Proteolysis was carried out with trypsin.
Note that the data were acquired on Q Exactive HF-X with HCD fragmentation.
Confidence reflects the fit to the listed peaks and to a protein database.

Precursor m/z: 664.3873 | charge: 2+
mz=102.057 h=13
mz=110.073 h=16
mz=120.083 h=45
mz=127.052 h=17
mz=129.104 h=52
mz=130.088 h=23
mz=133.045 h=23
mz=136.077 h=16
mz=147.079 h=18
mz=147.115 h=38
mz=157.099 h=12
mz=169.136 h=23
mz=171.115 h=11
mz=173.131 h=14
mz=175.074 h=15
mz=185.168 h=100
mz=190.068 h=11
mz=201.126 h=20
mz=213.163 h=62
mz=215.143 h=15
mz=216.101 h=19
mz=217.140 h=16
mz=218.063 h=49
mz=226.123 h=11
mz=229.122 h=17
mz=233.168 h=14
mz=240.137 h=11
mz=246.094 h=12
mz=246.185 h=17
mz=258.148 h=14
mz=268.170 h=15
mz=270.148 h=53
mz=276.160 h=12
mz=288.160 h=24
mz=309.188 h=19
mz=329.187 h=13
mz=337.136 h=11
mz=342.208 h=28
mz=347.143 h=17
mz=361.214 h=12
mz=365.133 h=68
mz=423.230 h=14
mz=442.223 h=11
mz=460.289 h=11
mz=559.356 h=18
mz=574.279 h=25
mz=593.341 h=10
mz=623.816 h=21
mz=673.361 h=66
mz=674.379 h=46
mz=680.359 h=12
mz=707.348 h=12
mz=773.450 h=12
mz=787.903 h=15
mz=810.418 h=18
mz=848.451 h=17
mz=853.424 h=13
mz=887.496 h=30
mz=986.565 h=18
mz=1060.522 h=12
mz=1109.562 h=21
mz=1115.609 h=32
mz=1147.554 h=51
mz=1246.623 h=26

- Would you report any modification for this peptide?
  Yes. The peptide carries the following: deamidation on N7.

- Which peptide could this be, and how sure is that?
  IVEVNVN[Deamidated]VVDVK
Probability: 99%

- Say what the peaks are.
  imm. E at 102.057, y(1)-H2O at 129.104, y(1)-NH3 at 130.088, y(1) at 147.115, a(2) at 185.168, b(2) at 213.163, y(2) at 246.185, b(3) at 342.208, y(3) at 361.214, y(5) at 559.356, y(6) at 674.379, y(7) at 773.450, y(8) at 887.496, y(9) at 986.565, y(10) at 1115.609

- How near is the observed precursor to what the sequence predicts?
  We calculate m/z 664.3770, so the error is +15.5 ppm.